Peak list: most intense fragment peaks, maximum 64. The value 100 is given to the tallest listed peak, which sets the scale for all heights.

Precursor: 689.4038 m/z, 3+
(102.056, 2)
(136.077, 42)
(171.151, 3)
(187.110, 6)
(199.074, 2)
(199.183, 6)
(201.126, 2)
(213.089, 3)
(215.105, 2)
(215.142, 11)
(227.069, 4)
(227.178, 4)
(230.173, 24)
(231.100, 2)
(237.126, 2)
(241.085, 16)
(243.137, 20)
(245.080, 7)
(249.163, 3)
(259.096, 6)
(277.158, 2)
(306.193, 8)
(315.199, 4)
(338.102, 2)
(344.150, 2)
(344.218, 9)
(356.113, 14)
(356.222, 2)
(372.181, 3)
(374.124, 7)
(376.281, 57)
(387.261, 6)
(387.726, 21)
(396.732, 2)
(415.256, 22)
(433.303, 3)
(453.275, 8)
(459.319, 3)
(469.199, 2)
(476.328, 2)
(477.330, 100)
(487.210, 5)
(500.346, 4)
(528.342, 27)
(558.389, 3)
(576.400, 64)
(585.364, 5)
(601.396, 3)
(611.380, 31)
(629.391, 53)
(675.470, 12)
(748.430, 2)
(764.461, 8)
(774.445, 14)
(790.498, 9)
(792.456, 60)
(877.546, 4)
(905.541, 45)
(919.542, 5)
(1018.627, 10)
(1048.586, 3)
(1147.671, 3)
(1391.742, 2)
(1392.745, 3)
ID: (tmt)-NALTYLLEEDVVTK(tmt)
Est. probability: 99%
Chemical formula: C88[13C]8H158N18[15N]2O29
Monoisotopic mass: 2065.1713 Da
Bond coverage: 13 of 13
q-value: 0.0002
Protein match: Large ribosomal subunit protein bL17 (rplQ, B8G1Z5)
Residues: 61-74
Protein's organism: Desulfitobacterium hafniense
Annotated peaks:
ion	m/z
Imm-E	102.056
Imm-Y	136.077
internal DV-28	187.110
internal LL-28	199.183
internal VT	201.126
internal DV	215.105
internal LT	215.142
internal ED-18	227.069
internal LL	227.178
intact tag	230.173
internal EE-28	231.100
internal EE-18	241.085
internal LE	243.137
internal ED	245.080
internal YL-28	249.163
internal EE	259.096
internal YL	277.158
internal EDV	344.150
b1	344.218
internal EED-18	356.113
internal LLE	356.222
internal LEE	372.181
internal EED	374.124
y1	376.281
a2	387.261
b2	415.256
y2-18	459.319
y2	477.330
internal LEED	487.210
a3	500.346
b3	528.342
y3-18	558.389
y3	576.400
a4	601.396
b4-18	611.380
b4	629.391
y4	675.470
a5	764.461
b5-18	774.445
y5	790.498
b5	792.456
a6	877.546
b6	905.541
y6	919.542
b7	1018.627
y7	1048.586
b8	1147.671
b10	1391.742
b10 M+1	1392.745

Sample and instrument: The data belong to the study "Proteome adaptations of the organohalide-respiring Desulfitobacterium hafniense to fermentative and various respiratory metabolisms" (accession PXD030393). The origin of the sample is Desulfitobacterium hafniense DCB-2. Conditions of this sample: strain: DCB-2; material: cells; extract: OFF-Gel peptide fraction; fraction: 01. Peptides were generated by digestion with trypsin. For these measurements the instrument was Orbitrap Fusion Lumos and fragmentation was done by HCD.